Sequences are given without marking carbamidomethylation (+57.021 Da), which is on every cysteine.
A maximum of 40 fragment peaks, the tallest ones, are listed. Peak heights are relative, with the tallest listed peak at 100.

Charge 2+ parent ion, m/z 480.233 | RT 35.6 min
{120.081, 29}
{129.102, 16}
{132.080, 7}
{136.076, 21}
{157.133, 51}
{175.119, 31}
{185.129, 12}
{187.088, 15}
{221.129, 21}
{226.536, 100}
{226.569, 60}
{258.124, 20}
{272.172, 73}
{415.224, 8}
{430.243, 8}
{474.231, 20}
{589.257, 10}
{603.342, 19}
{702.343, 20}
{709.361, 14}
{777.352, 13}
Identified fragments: [(175.119, "y1+"), (474.231, "y4+"), (589.257, "y5+"), (702.343, "y6+"), (258.124, "b2+")]
Hits:
1. AWIDSPDR	99%
Modifications: none
Molecular formula: C42H62N12O14
Calculated mass: 958.4508 Da
Measured neutral mass: 958.451 Da
Residues the ladder does not order: A1-W2, S5-D7

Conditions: Sample origin: Fomitopsis pinicola. Proteolysis: trypsin. Acquired on Orbitrap Exploris 480.